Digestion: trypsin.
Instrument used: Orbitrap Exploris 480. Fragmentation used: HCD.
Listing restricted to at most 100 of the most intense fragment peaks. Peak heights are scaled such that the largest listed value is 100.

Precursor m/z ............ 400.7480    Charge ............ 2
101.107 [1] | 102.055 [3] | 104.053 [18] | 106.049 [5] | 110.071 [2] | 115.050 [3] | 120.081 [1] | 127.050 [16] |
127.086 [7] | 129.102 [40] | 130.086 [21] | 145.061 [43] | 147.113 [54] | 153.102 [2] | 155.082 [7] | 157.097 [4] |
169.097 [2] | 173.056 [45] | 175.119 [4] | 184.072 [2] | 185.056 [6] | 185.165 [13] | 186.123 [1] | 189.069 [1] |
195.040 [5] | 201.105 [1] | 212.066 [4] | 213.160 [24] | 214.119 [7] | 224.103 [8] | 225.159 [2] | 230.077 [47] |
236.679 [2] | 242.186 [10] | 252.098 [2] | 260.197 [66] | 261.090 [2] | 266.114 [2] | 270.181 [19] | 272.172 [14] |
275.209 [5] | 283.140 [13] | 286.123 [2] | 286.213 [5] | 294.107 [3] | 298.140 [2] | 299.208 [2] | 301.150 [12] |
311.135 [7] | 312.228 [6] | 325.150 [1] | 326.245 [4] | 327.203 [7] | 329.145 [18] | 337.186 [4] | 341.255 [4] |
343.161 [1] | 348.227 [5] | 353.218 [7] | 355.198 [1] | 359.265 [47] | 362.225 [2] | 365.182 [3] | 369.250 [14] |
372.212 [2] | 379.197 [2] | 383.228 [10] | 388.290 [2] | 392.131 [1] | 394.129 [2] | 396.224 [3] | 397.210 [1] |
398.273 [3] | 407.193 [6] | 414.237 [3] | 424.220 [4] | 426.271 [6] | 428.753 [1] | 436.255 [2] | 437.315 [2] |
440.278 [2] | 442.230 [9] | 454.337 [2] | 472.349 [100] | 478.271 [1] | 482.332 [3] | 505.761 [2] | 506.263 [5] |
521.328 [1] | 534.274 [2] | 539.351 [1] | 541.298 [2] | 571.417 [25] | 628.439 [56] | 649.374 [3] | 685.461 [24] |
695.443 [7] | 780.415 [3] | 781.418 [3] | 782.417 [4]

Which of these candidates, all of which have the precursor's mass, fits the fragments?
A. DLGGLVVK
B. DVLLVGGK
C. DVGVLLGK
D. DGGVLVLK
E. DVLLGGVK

D fits best. Matched fragment ions of the b and y series: 3 for A, 2 for B, 2 for C, 14 for D and 2 for E.

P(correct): 0.99
Identified fragments:
| m/z | ion |
|---|---|
| 101.11 | Imm-K |
| 115.05 | internal GG |
| 129.10 | y1-H2O |
| 130.09 | y1-NH3 |
| 145.06 | a2 |
| 147.11 | y1 |
| 157.10 | internal GV |
| 173.06 | b2 |
| 185.17 | internal VL-CO |
| 212.07 | b3-H2O |
| 213.16 | internal VL |
| 214.12 | internal GGV |
| 230.08 | b3 |
| 236.68 | y4^2 |
| 242.19 | y2-H2O |
| 260.20 | y2 |
| 270.18 | internal GVL |
| 286.21 | y5^2 |
| 301.15 | a4 |
| 311.14 | b4-H2O |
| 312.23 | internal VLV |
| 326.25 | internal LVL |
| 327.20 | internal GGVL |
| 329.15 | b4 |
| 341.26 | y3-H2O |
| 359.27 | y3 |
| 369.25 | internal GVLV |
| 414.24 | a5 |
| 424.22 | b5-H2O |
| 442.23 | b5 |
| 454.34 | y4-H2O |
| 472.35 | y4 |
| 541.30 | b6 |
| 571.42 | y5 |
| 628.44 | y6 |
| 685.46 | y7 |